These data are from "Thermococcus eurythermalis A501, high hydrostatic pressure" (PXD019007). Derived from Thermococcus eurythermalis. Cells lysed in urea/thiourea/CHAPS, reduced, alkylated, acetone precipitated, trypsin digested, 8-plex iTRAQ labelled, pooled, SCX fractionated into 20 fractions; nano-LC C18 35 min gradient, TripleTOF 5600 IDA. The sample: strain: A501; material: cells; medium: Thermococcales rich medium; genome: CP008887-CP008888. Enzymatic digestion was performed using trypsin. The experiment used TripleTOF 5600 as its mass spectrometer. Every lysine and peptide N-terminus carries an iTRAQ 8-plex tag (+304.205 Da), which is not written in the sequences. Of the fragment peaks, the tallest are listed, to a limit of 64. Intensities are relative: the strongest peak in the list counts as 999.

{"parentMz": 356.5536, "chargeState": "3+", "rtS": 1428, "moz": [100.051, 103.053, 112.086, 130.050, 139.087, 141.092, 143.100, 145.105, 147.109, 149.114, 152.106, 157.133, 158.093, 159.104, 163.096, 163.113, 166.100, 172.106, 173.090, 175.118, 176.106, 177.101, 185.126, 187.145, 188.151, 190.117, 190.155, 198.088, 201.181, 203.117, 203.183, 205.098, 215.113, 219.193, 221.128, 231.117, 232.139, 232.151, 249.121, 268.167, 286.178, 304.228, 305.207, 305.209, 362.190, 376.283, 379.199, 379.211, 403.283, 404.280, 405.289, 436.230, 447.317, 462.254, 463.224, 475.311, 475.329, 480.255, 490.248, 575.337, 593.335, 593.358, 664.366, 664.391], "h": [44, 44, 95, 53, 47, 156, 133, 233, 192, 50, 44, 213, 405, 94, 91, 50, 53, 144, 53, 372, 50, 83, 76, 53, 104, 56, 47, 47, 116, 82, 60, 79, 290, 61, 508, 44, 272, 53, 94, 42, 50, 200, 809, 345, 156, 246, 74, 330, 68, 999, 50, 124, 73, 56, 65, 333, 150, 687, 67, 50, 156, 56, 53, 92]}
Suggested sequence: VALTFGR - 99%
PTMs: only the fixed ones
Bond coverage: 6 of 6
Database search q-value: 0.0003
Organism: Thermococcus eurythermalis
Measured neutral mass: 1066.639 Da
Explained peaks:
112.086: imm. R-NH3
157.133: internal AL-CO
158.093: y1-NH3
175.118: y1
177.101: internal FG-CO
185.126: internal AL
205.098: internal FG
215.113: y2-NH3
221.128: internal TF-CO
232.139: y2
249.121: internal TF
305.209: whole tag
376.283: a1
379.211: y3
404.280: b1
447.317: a2
462.254: y4-H2O
463.224: y4-NH3
475.311: b2
480.255: y4
575.337: y5-H2O
593.335: y5
664.366: y6